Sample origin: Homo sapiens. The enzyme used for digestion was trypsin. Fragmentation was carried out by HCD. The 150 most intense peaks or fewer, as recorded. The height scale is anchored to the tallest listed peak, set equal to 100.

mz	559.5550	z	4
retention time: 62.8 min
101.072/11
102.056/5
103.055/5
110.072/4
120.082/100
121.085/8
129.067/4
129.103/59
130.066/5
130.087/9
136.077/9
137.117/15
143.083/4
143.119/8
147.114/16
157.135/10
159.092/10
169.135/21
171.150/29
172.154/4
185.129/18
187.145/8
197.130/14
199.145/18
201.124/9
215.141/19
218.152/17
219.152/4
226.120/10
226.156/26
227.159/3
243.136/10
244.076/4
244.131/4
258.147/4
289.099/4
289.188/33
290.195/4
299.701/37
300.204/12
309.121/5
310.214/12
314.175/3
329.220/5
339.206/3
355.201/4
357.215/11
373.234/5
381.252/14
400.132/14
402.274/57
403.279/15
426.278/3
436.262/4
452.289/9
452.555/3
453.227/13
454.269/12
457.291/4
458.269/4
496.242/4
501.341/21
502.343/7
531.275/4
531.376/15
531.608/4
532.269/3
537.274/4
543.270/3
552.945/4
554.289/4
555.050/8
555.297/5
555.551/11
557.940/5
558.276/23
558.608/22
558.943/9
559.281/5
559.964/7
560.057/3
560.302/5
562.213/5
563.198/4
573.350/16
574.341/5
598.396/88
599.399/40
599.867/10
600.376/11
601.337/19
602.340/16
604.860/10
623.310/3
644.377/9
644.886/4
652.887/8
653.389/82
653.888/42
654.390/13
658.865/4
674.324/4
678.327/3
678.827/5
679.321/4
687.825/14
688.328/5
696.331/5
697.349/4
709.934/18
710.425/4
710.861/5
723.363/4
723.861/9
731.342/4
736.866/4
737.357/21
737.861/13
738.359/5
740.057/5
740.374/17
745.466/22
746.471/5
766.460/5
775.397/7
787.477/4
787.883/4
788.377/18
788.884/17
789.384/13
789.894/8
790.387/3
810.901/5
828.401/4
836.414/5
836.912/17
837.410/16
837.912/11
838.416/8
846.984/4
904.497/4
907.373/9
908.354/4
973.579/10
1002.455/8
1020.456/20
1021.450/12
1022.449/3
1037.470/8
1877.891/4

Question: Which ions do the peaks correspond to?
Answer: 147.114 -> y1+ +K; 218.152 -> y2+ +A; 289.188 -> y3+ +A; 402.274 -> y4+ +L; 501.341 -> y5+ +V; 598.396 -> y6+ +P; 299.701 -> y6++; 745.466 -> y7+ +F; 373.234 -> y7++; 973.579 -> y9+ +EV; 599.867 -> y11++ +PK; 289.099 -> b2+ +QC(cam); 1037.470 -> b8+; 696.331 -> b11++ +PKE; 129.103 -> y1-H2O+; 130.087 -> y1-NH3+; 201.124 -> y2-NH3+; 400.132 -> b3-NH3+; 562.213 -> b4-H2O+; 563.198 -> b4-NH3+; 907.373 -> b7-NH3+; 1020.456 -> b8-NH3+; 623.310 -> b10-NH3++; 687.825 -> b11-NH3++; 736.866 -> b12-H2O++; 737.357 -> b12-NH3++; 810.901 -> b13-NH3++; 101.072 -> a1+; 555.050 -> precursor-H2O++++; 555.297 -> precursor-NH3++++; 143.083 -> internal AA; 157.135 -> internal LA-CO; 169.135 -> internal PV-CO; 185.129 -> internal LA; 187.145 -> internal TL-CO; 197.130 -> internal PV; 215.141 -> internal TL; 226.156 -> internal PK; 244.131 -> internal KD; 258.147 -> internal KE; 310.214 -> internal PVL; 339.206 -> internal KEV-H2O; 355.201 -> internal PKE; 357.215 -> internal KEV; 381.252 -> internal PVLA; 452.289 -> internal PVLAA; 454.269 -> internal PKEV; 601.337 -> internal PKEVF; 102.056 -> imm. E; 120.082 -> imm. F; 136.077 -> imm. Y; 121.085 -> imm. F isotope; 227.159 -> internal PK isotope; 290.195 -> y3+ isotope; 300.204 -> y6++ isotope; 403.279 -> y4+ isotope; 502.343 -> y5+ isotope; 555.551 -> precursor-NH3++++ isotope; 599.399 -> y6+ isotope; 688.328 -> b11-NH3++ isotope; 737.861 -> b12-NH3++ isotope; 738.359 -> b12-NH3++ 2nd isotope; 746.471 -> y7+ isotope; 1021.450 -> b8-NH3+ isotope; 1022.449 -> b8-NH3+ 2nd isotope

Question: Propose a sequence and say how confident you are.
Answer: QC(cam)QYKDTLPKEVFPVLAAK
Confidence: very high
Alternatives: none close